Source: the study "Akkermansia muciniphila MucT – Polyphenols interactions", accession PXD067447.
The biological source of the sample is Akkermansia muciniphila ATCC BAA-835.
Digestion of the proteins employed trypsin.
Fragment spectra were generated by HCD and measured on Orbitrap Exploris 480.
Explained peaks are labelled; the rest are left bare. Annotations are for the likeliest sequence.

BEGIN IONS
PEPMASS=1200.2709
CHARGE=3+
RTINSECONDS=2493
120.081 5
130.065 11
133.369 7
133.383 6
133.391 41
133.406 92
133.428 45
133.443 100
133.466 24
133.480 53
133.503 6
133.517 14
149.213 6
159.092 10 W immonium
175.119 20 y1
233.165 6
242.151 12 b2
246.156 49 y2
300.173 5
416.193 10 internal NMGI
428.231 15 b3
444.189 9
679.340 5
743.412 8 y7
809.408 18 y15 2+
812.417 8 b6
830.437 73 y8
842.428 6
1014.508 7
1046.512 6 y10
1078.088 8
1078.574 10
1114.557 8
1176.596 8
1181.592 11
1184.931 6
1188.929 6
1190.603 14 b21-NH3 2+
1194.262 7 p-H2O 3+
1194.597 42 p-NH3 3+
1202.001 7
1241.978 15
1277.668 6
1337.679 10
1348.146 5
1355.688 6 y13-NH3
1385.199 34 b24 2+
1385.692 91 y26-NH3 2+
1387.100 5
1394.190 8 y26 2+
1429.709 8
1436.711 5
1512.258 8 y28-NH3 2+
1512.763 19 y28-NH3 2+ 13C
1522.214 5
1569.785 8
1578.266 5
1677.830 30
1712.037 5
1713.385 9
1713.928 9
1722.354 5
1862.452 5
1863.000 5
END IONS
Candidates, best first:
  IQWMPRPIISC(+71.04)ANTVAENMGIRTDSPLASEAR (confidence 0.30)
  none of these (confidence 0.70)